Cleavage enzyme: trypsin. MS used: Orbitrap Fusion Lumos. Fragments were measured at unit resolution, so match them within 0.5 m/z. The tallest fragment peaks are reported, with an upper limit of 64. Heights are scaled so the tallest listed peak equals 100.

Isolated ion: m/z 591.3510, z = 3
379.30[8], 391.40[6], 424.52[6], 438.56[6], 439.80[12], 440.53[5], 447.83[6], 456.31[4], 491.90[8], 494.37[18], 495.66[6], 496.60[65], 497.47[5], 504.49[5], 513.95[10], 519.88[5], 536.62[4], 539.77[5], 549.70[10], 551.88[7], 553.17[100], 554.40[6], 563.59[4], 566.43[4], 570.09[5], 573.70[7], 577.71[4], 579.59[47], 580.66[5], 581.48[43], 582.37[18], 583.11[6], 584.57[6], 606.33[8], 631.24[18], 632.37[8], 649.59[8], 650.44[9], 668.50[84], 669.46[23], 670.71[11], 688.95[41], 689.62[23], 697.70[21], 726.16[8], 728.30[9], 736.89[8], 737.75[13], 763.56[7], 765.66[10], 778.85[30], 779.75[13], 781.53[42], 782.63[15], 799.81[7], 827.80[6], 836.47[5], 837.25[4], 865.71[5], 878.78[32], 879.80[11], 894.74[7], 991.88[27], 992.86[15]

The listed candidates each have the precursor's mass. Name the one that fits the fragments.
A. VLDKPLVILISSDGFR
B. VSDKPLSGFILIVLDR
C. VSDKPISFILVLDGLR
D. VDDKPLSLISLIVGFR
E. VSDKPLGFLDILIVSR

Answer: A
b and y ion matches: 20 for A, 6 for B, 5 for C, 8 for D and 6 for E.

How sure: 99%
Annotated peaks:
553.17 b10++
668.50 y6
496.60 b9++
581.48 y5
781.53 y7
878.78 b8
991.88 b9
669.46 y6 13C
697.70 b13++
631.24 b12-H2O++
582.37 y5 13C
494.37 y4
782.63 y7 13C
992.86 b9 13C
879.80 b8 13C
765.66 b7
650.44 y6-H2O
379.30 y3
649.59 b6-NH3
726.16 b14++
763.56 y7-H2O
799.81 b15++
894.74 y8
391.40 y7++
504.49 y9++